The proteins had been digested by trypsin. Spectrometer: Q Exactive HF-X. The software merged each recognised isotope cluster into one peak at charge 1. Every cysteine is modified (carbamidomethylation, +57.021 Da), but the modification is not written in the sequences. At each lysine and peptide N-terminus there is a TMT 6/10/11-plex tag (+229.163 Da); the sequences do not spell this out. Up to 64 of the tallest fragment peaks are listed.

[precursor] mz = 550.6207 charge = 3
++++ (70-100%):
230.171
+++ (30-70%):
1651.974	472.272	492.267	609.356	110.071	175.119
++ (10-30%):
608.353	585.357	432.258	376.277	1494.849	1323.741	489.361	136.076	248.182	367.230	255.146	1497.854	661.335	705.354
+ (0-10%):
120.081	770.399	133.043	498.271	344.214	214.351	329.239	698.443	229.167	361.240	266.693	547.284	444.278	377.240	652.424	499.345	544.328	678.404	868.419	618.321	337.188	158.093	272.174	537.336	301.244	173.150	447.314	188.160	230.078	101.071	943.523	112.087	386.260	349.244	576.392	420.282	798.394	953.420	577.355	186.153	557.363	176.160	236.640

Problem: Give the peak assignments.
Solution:
m/z 101.071: Imm-Q
m/z 112.087: Imm-R-NH3
m/z 133.043: Imm-C(cam)
m/z 158.093: y1-NH3
m/z 175.119: y1
m/z 230.171: tag ion
m/z 344.214: b1
m/z 432.258: y4
m/z 444.278: a2
m/z 472.272: b2
m/z 547.284: y5
m/z 557.363: a3
m/z 585.357: b3
m/z 618.321: y6
m/z 698.443: b4
m/z 705.354: y7

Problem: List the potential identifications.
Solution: NQLLSCSADGTVR
Match confidence: high, 99%
Other candidates: -